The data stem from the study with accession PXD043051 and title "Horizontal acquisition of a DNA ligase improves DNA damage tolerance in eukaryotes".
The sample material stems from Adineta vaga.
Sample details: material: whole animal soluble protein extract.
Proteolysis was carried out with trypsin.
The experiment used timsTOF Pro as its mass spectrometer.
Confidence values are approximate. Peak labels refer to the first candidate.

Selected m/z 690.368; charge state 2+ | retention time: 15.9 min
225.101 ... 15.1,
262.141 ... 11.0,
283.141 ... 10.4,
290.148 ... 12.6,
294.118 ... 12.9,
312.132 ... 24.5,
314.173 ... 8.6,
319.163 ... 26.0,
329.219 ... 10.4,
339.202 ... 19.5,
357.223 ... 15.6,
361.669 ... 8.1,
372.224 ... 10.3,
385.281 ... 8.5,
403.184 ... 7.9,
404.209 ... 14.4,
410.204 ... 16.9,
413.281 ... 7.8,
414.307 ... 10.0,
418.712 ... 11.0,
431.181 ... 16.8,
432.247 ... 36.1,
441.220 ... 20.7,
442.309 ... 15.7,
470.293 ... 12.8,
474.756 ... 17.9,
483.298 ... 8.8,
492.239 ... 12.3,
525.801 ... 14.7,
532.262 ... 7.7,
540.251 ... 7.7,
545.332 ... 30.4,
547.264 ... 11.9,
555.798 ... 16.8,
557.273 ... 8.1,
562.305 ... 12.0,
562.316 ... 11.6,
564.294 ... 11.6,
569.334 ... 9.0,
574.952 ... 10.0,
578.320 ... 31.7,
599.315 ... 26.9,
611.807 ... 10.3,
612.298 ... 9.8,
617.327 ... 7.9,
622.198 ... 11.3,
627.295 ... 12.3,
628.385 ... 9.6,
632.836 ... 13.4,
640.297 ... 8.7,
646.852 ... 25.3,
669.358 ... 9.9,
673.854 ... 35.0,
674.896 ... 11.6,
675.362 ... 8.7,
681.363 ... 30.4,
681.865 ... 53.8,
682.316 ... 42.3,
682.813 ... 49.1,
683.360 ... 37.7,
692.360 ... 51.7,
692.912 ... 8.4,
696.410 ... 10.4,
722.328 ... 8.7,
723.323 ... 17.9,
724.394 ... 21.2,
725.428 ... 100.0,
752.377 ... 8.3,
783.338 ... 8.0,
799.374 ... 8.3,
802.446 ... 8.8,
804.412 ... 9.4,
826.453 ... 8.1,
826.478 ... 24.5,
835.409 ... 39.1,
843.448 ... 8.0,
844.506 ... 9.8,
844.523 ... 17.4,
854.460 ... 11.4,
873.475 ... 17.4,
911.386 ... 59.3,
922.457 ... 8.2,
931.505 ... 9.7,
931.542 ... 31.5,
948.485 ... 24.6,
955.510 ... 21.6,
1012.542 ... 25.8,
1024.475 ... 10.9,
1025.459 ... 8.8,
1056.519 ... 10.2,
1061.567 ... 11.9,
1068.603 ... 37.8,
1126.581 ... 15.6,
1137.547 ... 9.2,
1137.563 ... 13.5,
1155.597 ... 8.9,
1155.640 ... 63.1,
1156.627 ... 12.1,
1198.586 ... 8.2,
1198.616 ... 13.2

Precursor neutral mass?
1378.721 Da. Working: subtract the proton mass 1.00728 from the m/z, then multiply by 2.

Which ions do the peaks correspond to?
262.14 (y(2) +DK) | 319.16 (y(3) +G) | 432.25 (y(4) +I) | 545.33 (y(5) +L) | 844.51 (y(8) +SVI) | 931.54 (y(9) +S) | 1068.60 (y(10) +H) | 1155.64 (y(11) +S) | 578.32 (y(11)^2+) | 646.85 (y(12)^2+ +H) | 225.10 (b(2) +SH) | 312.13 (b(3) +S) | 722.33 (b(7)) | 361.67 (b(7)^2+) | 835.41 (b(8) +I) | 948.49 (b(9) +L) | 474.76 (b(9)^2+) | 1061.57 (b(10) +I) | 617.33 (b(12)^2+ +GD) | 525.80 (y(10)-18^2+) | 294.12 (b(3)-18) | 431.18 (b(4)-18) | 681.36 (p-18^2+) | 681.87 (p-17^2+) | 413.28 (internal-SVIL)

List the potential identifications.
SHSHSSVILIGDK
ID confidence: near certain